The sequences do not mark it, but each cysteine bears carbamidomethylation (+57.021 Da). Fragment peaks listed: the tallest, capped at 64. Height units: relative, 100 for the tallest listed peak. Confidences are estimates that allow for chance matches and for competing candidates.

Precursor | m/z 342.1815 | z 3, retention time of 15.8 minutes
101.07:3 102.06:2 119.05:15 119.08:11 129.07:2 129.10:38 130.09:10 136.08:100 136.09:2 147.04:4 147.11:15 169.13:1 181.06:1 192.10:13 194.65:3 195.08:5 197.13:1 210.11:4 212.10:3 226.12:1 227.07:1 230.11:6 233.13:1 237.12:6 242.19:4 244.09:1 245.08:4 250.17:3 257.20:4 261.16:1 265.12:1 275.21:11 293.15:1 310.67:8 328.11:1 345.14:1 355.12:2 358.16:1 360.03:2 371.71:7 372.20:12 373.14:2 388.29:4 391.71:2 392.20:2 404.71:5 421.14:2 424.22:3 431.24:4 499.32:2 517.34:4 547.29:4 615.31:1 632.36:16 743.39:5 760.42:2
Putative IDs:
- YTQDEIKK: 99%
Modifications: none
Share of listed intensity explained: 75%
Protein match: Probable butyrate kinase (buk, Q18CK3)
Position in protein: 235-242
Neutral mass: 1023.523 Da
Residues whose order the peaks leave open: none
Ion assignments: 101.07 = imm. Q, 102.06 = imm. E, 129.10 = y1-H2O, 130.09 = y1-NH3, 136.08 = imm. Y, 147.11 = y1, 194.65 = y3 2+, 212.10 = internal-TQ-H2O, 227.07 = internal-DE-H2O, 230.11 = internal-TQ, 237.12 = a2, 242.19 = internal-IK, 244.09 = internal-QD, 245.08 = internal-DE, 250.17 = y4-H2O 2+, 257.20 = y2-H2O, 265.12 = b2, 275.21 = y2, 345.14 = internal-TQD, 355.12 = internal-QDE-H2O, 358.16 = internal-DEI, 371.71 = y6-H2O 2+, 372.20 = y6-NH3 2+, 373.14 = internal-QDE, 388.29 = y3, 431.24 = y7 2+, 499.32 = y4-H2O, 517.34 = y4, 632.36 = y5, 743.39 = y6-NH3, 760.42 = y6

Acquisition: Organism(s): Clostridioides difficile 630. Sample conditions: strain: 630; material: spores; extract: total spore proteins, urea 8 M. The digesting enzyme was trypsin. Fragment spectra were generated by HCD and measured on Q Exactive HF.